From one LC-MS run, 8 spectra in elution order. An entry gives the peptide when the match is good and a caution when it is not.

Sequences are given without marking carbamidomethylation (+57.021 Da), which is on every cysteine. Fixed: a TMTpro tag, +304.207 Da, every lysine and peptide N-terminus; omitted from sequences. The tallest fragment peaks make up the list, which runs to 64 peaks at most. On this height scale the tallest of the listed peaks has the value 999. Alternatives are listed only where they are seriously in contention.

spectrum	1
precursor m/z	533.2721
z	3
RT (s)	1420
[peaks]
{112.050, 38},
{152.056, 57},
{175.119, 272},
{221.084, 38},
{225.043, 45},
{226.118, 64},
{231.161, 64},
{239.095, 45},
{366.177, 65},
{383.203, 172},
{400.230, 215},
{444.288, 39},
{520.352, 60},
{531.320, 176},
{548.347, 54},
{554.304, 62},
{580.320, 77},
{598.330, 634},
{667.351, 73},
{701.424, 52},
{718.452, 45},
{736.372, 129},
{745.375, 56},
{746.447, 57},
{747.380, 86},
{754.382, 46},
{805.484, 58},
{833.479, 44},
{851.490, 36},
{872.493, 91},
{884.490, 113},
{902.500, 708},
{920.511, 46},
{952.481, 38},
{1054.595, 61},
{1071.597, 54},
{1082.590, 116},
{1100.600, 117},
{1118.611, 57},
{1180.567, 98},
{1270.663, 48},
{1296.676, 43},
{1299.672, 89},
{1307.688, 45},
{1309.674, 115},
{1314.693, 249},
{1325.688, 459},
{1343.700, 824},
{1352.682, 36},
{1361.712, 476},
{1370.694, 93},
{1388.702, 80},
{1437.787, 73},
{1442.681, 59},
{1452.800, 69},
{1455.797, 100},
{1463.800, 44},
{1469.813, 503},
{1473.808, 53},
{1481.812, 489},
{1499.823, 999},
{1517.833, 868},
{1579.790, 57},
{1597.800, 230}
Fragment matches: [(175.119, "y1"), (231.161, "b1 2+"), (383.203, "y3-NH3"), (400.230, "y3"), (520.352, "a2"), (531.320, "b2-NH3"), (548.347, "b2"), (580.320, "y5-H2O"), (598.330, "y5"), (667.351, "y6-H3PO4"), (718.452, "a4"), (746.447, "b4"), (754.382, "y7-H3PO4"), (805.484, "a5"), (833.479, "b5"), (902.500, "b6-H3PO4"), (952.481, "y9-H3PO4"), (1100.600, "b8-H3PO4"), (1180.567, "b8-H2O"), (1597.800, "p")]
Plausible peptides:
#1 RSPTSS(+79.97)PTPQR [firm, 98%]
Bond coverage: 7 of 10

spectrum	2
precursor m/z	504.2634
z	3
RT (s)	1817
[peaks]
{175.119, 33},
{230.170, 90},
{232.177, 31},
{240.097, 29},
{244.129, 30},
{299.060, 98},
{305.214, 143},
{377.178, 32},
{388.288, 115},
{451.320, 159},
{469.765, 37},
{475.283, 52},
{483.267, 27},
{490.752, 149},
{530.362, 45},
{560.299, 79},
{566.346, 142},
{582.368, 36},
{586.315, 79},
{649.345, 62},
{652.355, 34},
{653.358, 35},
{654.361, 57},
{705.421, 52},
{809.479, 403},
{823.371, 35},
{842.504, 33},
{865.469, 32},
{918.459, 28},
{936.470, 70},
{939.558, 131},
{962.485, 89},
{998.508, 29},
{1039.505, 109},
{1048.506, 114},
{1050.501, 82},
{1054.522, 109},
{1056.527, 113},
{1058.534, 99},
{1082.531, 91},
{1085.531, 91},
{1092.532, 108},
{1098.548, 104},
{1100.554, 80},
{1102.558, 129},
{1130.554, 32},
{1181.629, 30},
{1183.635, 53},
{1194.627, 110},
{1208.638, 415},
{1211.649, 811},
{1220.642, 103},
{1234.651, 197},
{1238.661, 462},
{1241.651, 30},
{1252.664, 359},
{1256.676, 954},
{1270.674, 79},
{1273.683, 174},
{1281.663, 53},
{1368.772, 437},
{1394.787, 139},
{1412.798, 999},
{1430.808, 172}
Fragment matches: [(305.214, "intact tag"), (451.320, "y1"), (469.765, "y5 2+"), (475.283, "b2-H3PO4"), (566.346, "y2"), (705.421, "y3-NH3"), (809.479, "y4"), (962.485, "b6-H3PO4")]
Plausible peptides:
#1 T(+79.97)SESRDK [tentative, 55%]
#2 TS(+79.97)ESRDK [speculative, 35%]
The doubt is over which residue is modified.

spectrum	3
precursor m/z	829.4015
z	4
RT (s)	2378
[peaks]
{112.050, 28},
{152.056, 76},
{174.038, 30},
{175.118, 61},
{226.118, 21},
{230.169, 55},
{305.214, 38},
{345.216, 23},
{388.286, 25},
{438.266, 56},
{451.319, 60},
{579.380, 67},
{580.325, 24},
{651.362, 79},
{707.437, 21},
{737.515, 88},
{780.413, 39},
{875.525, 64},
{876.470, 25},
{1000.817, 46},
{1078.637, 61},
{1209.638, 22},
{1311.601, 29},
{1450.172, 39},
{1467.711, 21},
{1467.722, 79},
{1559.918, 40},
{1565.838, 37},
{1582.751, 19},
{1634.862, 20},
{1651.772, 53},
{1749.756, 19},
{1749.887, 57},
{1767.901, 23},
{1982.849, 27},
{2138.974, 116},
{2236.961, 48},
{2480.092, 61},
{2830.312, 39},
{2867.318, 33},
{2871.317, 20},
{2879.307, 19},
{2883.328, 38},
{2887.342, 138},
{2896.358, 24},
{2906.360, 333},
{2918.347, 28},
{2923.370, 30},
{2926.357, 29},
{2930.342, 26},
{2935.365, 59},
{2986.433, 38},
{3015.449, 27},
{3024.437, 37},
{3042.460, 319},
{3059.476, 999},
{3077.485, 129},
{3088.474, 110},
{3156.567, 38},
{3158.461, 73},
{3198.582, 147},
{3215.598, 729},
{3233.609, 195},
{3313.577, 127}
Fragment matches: [(175.118, "y1"), (305.214, "intact tag"), (737.515, "b1"), (1078.637, "b4"), (1209.638, "y7"), (1467.722, "y9"), (1565.838, "b8"), (1582.751, "y10"), (1634.862, "b9-H3PO4"), (1651.772, "y11-H3PO4"), (1749.756, "y11"), (1749.887, "b10-H3PO4"), (2138.974, "y15-H3PO4"), (2236.961, "y15"), (2480.092, "y18-H3PO4")]
Plausible peptides:
#1 KPEDSERDS(+79.97)DEEEEKSQER [good, 90%]
Bond coverage: 7 of 18

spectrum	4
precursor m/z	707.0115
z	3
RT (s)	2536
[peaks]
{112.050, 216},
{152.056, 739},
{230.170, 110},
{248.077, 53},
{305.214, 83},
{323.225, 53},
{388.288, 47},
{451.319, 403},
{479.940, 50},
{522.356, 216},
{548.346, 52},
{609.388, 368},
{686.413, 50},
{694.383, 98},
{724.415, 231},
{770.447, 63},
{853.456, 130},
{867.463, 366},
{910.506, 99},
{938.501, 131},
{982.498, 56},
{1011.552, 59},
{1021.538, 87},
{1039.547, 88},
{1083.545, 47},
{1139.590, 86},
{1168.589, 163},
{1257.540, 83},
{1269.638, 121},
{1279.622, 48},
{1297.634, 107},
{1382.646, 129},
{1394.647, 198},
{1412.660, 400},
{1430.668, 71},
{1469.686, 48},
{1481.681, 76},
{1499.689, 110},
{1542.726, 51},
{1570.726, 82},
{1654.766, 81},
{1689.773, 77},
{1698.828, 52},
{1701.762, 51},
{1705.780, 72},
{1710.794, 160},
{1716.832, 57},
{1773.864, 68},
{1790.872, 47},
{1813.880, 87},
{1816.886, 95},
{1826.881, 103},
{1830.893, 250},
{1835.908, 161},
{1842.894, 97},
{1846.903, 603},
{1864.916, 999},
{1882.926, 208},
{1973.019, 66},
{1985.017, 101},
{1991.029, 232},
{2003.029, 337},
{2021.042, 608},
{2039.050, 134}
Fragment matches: [(305.214, "intact tag"), (451.319, "y1"), (522.356, "y2"), (548.346, "b2"), (609.388, "y3"), (694.383, "b3-NH3"), (724.415, "y4"), (853.456, "y5"), (867.463, "b5-H3PO4"), (938.501, "b6-H3PO4"), (982.498, "y6"), (1039.547, "b7-H3PO4"), (1083.545, "y7"), (1168.589, "b8-H3PO4"), (1297.634, "b9-H3PO4"), (1412.660, "b10-H3PO4"), (1499.689, "b11-H3PO4"), (1570.726, "b12-H3PO4")]
Plausible peptides:
#1 RSYSS(+79.97)ATEEDSAK [tentative, 55%]
#2 RSYS(+79.97)SATEEDSAK [tentative, 45%]
The doubt is over which residue is modified.

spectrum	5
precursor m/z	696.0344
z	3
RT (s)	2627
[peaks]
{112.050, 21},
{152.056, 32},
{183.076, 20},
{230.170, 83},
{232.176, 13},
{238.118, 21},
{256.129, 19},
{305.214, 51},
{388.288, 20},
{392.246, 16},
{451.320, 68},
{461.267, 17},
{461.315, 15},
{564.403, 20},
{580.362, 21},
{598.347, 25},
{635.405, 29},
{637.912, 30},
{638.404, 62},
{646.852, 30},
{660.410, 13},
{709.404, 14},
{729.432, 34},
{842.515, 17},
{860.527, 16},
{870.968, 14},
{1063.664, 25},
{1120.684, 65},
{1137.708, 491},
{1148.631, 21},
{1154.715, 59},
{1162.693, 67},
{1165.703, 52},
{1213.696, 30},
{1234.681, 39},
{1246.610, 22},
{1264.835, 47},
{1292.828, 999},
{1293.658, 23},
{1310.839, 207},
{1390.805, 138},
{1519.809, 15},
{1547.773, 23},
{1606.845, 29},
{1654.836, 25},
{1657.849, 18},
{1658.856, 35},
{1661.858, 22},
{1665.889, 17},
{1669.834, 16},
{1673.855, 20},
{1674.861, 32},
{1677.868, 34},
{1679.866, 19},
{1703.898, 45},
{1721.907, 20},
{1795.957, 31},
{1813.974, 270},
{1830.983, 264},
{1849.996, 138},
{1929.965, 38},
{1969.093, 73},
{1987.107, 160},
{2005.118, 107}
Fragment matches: [(305.214, "intact tag"), (392.246, "b1"), (451.320, "y1"), (461.267, "b2-H3PO4"), (580.362, "y2"), (709.404, "y3")]
Plausible peptides:
#1 SS(+79.97)QEEKEEK [good, 85%]
#2 something else [speculative, 15%]
Bond coverage: 4 of 8

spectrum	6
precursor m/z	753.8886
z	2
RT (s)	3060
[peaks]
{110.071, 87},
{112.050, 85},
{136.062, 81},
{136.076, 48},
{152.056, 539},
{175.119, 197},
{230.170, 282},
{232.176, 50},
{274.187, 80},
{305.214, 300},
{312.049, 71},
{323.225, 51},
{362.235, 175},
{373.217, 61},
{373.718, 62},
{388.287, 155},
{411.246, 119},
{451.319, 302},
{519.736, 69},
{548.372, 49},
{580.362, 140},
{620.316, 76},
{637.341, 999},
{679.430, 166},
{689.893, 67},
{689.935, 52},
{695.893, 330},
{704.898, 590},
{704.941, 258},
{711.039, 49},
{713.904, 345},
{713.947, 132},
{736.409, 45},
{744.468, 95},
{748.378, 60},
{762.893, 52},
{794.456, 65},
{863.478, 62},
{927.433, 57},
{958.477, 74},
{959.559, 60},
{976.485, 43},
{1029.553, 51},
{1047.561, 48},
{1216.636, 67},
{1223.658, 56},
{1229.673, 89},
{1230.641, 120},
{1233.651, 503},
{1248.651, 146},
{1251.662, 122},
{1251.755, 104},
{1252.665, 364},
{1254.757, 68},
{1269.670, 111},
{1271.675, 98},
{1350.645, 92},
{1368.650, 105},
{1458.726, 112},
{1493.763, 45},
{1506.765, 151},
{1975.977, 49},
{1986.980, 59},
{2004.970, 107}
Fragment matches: [(305.214, "intact tag"), (362.235, "b1"), (451.319, "y1"), (580.362, "y2"), (679.430, "y3"), (704.898, "p-H3PO4 2+"), (794.456, "y4"), (863.478, "y5-H3PO4"), (958.477, "b7-H3PO4"), (1047.561, "y7-H3PO4"), (1506.765, "p")]
Plausible peptides:
#1 GPSS(+79.97)DVEK [fair, 80%]
#2 GPS(+79.97)SDVEK [speculative, 15%]
The doubt is over which residue is modified.

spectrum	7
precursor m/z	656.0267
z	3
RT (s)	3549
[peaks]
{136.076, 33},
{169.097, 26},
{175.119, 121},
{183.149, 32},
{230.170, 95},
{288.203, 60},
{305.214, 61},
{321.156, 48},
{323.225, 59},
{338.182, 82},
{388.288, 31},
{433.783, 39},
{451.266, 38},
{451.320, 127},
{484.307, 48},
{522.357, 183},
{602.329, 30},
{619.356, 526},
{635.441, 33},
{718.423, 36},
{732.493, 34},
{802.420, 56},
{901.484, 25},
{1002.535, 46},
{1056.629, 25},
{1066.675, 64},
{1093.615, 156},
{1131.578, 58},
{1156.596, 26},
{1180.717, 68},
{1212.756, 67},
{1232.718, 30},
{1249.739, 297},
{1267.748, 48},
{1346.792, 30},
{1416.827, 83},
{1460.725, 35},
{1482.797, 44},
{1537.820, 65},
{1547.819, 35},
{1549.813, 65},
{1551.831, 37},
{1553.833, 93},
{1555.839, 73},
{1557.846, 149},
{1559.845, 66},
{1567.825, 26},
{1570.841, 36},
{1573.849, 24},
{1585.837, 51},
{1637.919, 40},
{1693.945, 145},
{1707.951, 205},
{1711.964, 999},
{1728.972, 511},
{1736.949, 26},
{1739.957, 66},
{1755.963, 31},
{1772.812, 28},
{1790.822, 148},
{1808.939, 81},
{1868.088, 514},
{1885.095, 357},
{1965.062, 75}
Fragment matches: [(136.076, "Imm-Y"), (175.119, "y1"), (305.214, "intact tag"), (321.156, "y2-NH3"), (338.182, "y2"), (433.783, "b2 2+"), (451.266, "y3"), (484.307, "b3 2+"), (602.329, "y5-NH3"), (619.356, "y5"), (802.420, "y7-H3PO4"), (901.484, "y8-H3PO4"), (1002.535, "y9-H3PO4"), (1066.675, "b4"), (1131.578, "y10-H3PO4"), (1180.717, "b5"), (1249.739, "b6-H3PO4"), (1346.792, "b7-H3PO4")]
Plausible peptides:
#1 KETVNS(+79.97)PAIYR [firm, 99%]
Bond coverage: 8 of 10

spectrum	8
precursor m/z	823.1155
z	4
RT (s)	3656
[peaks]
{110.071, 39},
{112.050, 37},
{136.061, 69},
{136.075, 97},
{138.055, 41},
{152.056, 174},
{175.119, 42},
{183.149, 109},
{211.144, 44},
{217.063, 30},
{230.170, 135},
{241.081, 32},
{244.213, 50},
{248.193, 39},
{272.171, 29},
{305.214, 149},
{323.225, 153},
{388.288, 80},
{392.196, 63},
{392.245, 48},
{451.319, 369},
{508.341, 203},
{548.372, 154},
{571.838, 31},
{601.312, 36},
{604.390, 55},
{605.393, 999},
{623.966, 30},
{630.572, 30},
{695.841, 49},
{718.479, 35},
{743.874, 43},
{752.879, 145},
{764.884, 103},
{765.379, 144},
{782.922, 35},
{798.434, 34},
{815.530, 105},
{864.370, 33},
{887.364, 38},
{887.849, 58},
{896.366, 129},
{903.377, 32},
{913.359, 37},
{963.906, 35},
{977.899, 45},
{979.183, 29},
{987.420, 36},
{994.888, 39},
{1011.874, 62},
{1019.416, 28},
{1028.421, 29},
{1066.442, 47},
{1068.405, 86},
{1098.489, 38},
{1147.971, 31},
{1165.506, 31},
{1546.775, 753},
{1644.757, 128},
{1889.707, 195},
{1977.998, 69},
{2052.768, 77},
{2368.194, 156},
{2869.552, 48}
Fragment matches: [(110.071, "Imm-H"), (136.075, "Imm-Y"), (305.214, "intact tag"), (451.319, "y1"), (508.341, "y2"), (605.393, "y3"), (718.479, "y4"), (815.530, "y5"), (887.849, "b12 2+"), (896.366, "b13-H3PO4 2+"), (977.899, "b14-H3PO4 2+"), (1028.421, "b15-H3PO4 2+"), (1068.405, "b15-H2O 2+"), (1098.489, "b7"), (1889.707, "b13"), (2052.768, "b14")]
Plausible peptides:
#1 LDSSEM(+15.99)DHS(+79.97)ENEDYTM(+15.99)SSPLPGK [good, 85%]
#2 something else [speculative, 15%]
Bond coverage: 9 of 22

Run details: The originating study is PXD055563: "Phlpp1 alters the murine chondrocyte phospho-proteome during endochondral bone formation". Sampled organism(s): Mus musculus. The sample was digested using trypsin. Mass spectrometer: Orbitrap Fusion Lumos.